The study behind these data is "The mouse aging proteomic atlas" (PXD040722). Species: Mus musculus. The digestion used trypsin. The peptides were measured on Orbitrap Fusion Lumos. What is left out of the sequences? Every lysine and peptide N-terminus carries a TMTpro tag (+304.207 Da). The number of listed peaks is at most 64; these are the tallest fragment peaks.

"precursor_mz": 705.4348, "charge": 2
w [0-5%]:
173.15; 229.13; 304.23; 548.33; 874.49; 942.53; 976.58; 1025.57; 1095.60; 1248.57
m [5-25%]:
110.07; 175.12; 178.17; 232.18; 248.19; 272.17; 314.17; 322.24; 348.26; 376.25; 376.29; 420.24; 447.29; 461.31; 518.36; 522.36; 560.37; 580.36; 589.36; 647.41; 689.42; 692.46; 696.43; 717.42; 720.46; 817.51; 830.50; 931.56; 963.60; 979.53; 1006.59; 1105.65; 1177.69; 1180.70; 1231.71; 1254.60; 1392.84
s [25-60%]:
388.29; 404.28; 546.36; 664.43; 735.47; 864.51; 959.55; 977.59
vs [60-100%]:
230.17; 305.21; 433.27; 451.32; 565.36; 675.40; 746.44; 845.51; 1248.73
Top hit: QLEAVNK (very strong, 99%)
Elemental formula: C50[13C]14H110N12[15N]4O18 | Theoretical neutral mass: 1408.8535 Da | Error: +1.1 ppm | Bond coverage: 6 of 6 | Precursor neutral mass: 1408.855 Da | Order not shown by the fragments: none
Fragment matches:
433.27,b1
746.44,b4
675.40,b3
451.32,y1
305.21,cleaved tag
565.36,y2
845.51,b5
735.47,y4
546.36,b2
959.55,b6
977.59,y6
664.43,y3
864.51,y5
518.36,a2
647.41,a3
817.51,a5
931.56,a6
314.17,LEA internal
696.43,precursor-18^2+
942.53,b6-17
548.33,y2-17